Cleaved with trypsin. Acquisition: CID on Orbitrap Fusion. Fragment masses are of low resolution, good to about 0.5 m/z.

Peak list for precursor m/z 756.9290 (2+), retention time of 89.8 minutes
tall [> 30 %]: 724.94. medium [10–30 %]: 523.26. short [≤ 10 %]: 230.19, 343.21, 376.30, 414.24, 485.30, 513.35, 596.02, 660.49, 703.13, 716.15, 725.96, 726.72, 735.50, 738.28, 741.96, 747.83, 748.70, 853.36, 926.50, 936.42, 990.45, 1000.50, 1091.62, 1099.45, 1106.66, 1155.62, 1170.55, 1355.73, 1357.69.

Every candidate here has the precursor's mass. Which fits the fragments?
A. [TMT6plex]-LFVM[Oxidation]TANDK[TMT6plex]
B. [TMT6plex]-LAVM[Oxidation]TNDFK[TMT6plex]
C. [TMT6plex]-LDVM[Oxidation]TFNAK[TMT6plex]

B, namely [TMT6plex]-LAVM[Oxidation]TNDFK[TMT6plex].

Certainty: almost certain
Fragment assignments: 343.21 [b1]; 414.24 [b2]; 485.30 [a3]; 513.35 [b3]; 523.26 [y2]; 735.50 [y4-NH3]; 747.83 [p-H2O²⁺]; 990.45 [b7]